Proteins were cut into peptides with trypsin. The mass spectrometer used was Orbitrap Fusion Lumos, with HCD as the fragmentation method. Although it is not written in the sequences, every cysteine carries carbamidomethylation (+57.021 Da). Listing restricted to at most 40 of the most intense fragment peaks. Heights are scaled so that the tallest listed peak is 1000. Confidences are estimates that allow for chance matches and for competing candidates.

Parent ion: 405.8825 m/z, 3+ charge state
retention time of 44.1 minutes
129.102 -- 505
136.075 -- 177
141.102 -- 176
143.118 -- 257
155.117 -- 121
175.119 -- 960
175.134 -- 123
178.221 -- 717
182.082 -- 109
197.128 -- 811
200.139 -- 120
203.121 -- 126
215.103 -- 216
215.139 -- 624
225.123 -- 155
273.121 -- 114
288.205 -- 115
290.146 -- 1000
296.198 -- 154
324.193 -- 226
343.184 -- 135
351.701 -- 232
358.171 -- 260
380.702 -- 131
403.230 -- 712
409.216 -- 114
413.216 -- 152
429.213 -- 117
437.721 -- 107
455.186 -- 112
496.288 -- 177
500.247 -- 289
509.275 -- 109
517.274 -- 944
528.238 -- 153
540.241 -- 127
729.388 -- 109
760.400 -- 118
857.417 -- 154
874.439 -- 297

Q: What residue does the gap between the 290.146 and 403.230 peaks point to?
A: A gap of 113.084 fits leucine or isoleucine (L/I), residue mass 113.084.

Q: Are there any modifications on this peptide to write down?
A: Yes, record a diglycine remnant of ubiquitin on K5.

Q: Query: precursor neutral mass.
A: The neutral mass is 1214.626 Da, from (m/z − 1.00728) × 3.

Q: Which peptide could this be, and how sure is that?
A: ELVDK(gg)NIDR
Chance of being right: 0.99
Not ruled out: none

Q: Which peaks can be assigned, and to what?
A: y1 +R 175.12, y2 +D 290.15, y3 +I 403.23, y4 +N 517.27, y6 +DK(gg) 874.44, y6++ 437.72, y2-NH3 273.12, y4-NH3 500.25, y6-NH3 857.42, y6-NH3++ 429.21, b2-H2O 225.12, b3-H2O 324.19, a2 215.14, internal VD 215.10, internal DK(gg) 358.17

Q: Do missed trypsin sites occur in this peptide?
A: No missed cleavages.

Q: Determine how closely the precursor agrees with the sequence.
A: Theoretical m/z = 405.8824, thus error = +0.1 ppm.

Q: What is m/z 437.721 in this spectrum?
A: The m/z 437.721 peak is y6++, meaning the last 6 residues (DKNIDR), charge 2+.

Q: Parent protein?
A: Protein YIF1B (YIF1B, Q5BJH7), residues 94 to 102.